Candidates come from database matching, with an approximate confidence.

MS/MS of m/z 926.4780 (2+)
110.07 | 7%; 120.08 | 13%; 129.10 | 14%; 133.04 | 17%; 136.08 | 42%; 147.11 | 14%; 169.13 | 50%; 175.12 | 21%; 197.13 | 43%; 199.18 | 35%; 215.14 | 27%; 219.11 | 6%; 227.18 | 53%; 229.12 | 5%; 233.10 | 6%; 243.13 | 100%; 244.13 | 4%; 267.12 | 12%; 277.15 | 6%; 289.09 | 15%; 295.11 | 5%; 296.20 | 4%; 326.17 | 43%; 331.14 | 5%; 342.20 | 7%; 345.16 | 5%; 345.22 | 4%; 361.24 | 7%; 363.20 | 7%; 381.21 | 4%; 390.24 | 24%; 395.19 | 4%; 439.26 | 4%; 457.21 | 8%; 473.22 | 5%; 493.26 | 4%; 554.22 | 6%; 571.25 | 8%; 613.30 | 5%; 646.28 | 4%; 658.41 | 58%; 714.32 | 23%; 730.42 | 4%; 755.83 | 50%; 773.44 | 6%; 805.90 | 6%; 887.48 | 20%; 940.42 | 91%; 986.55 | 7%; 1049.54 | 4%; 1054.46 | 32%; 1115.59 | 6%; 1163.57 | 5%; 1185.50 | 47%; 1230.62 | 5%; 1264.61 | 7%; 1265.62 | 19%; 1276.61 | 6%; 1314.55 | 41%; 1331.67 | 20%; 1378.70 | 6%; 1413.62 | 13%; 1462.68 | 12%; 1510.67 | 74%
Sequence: ILYMTDEVNDPSLTIK
Chance of being right: 99%
Formula: C82H134N18O28S
Mass error: +4.3 ppm
Cleavages seen: 11 of 15
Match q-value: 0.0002
Measured neutral mass: 1850.941 Da
Peak assignments:
- 658.41: y6+
- 227.18: b2+
- 136.08: imm(Y)
- 199.18: a2+
- 390.24: b3+
- 1331.67: y12+
- 887.48: y8+
- 147.11: y1+
- 129.10: y1-H2O+
- 361.24: y3+
- 986.55: y9+
- 773.44: y7+
- 1115.59: y10+
- 1230.62: y11+
Probable co-eluting peptide: LEVPVEMNPEGYMTSR (2+), giving y1+ 175.12, b2+ 243.13, b3+ 342.20, y3+ 363.20, b4+ 439.26, y6+ 714.32, y8+ 940.42, y9+ 1054.46, y10+ 1185.50, y12+ 1413.62, y13+ 1510.67

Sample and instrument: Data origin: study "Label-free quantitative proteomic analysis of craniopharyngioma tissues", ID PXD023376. This sample is of Homo sapiens origin. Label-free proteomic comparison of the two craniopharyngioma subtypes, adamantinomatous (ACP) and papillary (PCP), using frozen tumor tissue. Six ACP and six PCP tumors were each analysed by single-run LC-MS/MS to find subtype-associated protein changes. The sample: material: tumor tissue; clinical group: adamantinomatous craniopharyngioma. enzyme=trypsin. Recorded with HCD fragmentation (instrument: Q Exactive Plus).